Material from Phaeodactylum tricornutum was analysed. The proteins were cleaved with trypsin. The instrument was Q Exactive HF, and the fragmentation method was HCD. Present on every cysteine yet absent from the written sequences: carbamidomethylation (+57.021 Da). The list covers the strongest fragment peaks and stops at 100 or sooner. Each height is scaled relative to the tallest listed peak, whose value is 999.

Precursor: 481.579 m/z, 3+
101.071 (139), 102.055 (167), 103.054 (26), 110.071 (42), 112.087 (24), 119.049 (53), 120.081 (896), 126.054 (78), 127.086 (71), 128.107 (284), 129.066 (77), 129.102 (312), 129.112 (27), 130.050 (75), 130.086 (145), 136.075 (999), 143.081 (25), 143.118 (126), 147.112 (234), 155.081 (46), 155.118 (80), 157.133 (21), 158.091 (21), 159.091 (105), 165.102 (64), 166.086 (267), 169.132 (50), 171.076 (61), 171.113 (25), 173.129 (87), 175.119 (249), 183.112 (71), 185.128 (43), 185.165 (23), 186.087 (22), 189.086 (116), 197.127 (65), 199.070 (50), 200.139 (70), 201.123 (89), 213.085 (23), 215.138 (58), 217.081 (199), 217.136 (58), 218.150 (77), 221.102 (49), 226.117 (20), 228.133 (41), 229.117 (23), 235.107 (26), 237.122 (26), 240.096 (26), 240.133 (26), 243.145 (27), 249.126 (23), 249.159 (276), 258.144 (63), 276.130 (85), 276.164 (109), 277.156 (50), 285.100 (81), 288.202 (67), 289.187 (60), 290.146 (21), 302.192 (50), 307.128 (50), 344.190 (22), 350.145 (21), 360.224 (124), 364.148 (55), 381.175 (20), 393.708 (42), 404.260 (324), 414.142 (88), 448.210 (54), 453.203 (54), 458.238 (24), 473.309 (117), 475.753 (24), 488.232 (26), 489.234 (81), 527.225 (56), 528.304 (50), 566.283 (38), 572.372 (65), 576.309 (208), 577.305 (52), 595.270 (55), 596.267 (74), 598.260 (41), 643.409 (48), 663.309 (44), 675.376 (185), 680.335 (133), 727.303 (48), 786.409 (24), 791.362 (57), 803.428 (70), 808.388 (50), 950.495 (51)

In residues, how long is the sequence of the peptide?
12 residues in total.

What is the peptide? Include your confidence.
1. YLSEFQVGDTRK 99%

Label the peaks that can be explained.
101.071 imm(Q)
102.055 imm(E)
112.087 imm(R-17)
120.081 imm(F)
129.102 y1-18
129.112 imm(R)
130.086 y1-17
136.075 imm(Y)
147.112 y1
249.159 a2
277.156 b2
364.148 internal SEF
393.708 y7-17^2
404.260 y3
475.753 y8^2
576.309 y5
675.376 y6
786.409 y7-17
803.428 y7
950.495 y8

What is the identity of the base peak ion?
For m/z 136.075, the assignment is imm(Y): the immonium ion of tyrosine.

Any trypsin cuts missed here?
Missed cleavage count: 1; located after R11.

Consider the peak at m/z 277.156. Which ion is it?
mz=277.156; ion=b2; description=the first 2 residues (YL), charge 1+

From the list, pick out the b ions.
b2.